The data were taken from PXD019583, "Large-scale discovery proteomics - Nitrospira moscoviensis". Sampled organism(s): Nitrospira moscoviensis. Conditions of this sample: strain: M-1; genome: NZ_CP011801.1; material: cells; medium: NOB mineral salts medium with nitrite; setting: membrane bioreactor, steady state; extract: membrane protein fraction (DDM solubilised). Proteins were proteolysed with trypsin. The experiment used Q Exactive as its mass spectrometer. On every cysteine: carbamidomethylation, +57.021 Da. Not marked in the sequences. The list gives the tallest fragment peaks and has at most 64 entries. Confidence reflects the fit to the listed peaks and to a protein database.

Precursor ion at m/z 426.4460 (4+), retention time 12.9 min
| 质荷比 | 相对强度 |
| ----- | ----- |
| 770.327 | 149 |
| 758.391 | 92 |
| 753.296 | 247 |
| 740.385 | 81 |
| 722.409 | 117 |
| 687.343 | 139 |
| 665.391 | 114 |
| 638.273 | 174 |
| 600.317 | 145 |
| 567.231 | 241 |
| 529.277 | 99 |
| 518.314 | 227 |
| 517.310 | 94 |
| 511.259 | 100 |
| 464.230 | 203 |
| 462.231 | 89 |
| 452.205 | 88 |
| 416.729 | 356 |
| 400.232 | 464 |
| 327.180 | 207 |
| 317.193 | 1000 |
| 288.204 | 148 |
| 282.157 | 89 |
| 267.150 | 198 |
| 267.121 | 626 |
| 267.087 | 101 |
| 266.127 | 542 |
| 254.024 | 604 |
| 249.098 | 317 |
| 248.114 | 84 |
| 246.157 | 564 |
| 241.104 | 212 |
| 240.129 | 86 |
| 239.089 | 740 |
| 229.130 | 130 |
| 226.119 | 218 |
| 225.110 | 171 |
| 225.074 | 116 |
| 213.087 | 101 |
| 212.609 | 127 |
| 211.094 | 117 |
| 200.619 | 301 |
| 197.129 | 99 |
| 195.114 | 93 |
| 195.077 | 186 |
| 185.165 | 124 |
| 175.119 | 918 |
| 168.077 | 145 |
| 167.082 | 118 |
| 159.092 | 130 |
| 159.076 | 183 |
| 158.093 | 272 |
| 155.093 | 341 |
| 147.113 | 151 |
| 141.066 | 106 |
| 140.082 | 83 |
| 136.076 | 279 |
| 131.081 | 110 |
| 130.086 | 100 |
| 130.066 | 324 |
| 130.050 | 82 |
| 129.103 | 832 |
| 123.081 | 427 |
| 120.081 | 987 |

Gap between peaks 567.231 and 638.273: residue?
Gap of 71.042 observed, consistent with residue mass 71.037 for alanine (A).

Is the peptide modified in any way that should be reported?
Reportable modification: yes; oxidation on M12.

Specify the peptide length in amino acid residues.
It contains 15 residues.

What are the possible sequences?
1. HQWDADKASAEM[+15.9949]AAR | 99%

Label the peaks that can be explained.
158.093 = y1-NH3; 159.092 = imm(W); 175.119 = y1; 229.130 = y2-NH3; 246.157 = y2; 248.114 = b2-H2O; 249.098 = b2-NH3; 266.127 = b2; 317.193 = y3; 400.232 = y4-CH4SO; 452.205 = b3; 464.230 = y4; 529.277 = y5-CH4SO; 567.231 = b4; 638.273 = b5; 687.343 = y7-CH4SO; 753.296 = b6

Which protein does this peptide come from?
Putative Outer membrane protein, OmpA/MotB family (NITMOv2_0198, A0A0K2G6R5), residues 39 to 53.

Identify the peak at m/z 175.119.
Assignment for m/z 175.119: y1, i.e. the last residue (R), charge 1+.

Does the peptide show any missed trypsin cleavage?
1 in total, after K7.

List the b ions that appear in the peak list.
b2, b3, b4, b5 and b6.